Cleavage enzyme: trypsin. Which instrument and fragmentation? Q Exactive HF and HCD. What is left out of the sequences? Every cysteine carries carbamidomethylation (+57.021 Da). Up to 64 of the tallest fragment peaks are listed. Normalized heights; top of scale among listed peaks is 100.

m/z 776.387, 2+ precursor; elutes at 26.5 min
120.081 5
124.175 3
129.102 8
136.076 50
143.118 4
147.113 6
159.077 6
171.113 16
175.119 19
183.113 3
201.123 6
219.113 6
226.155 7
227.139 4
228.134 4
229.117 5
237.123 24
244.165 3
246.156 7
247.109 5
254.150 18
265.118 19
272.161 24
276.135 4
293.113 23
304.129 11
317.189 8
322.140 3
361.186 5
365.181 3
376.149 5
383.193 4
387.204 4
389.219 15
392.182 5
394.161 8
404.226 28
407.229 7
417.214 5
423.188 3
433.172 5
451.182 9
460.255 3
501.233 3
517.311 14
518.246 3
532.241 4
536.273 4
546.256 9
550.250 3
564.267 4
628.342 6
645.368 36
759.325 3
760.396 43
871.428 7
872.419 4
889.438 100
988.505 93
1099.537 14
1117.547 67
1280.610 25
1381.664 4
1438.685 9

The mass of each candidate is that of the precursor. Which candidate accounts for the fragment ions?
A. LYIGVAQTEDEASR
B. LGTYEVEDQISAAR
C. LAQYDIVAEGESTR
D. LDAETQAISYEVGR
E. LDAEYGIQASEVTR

B, namely LGTYEVEDQISAAR. b and y ions with a match: 2 for A, 16 for B, 2 for C, 4 for D and 3 for E.

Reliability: near certain
Peak identities:
ion	m/z
y1	175.119
y2	246.156
y3	317.189
y4	404.226
y5	517.311
y6	645.368
y7	760.396
y8	889.438
y9	988.505
y10	1117.547
y11	1280.610
y12	1381.664
y13	1438.685
b2	171.113
b3	272.161
b5	564.267
y6-NH3	628.342
y8-H2O	871.428
y8-NH3	872.419
y10-H2O	1099.537
b3-H2O	254.150
b4-H2O	417.214
b5-H2O	546.256
a2	143.118
a3	244.165
a5	536.273
internal GT	159.077
internal IS-H2O	183.113
internal IS	201.123
internal EV	229.117
internal TY-CO	237.123
internal TY-H2O	247.109
internal TY	265.118
internal YE	293.113
internal GTY-H2O	304.129
internal GTY	322.140
internal TYE-H2O	376.149
internal YEV	392.182
internal TYE	394.161
internal GTYE	451.182
immonium Y	136.076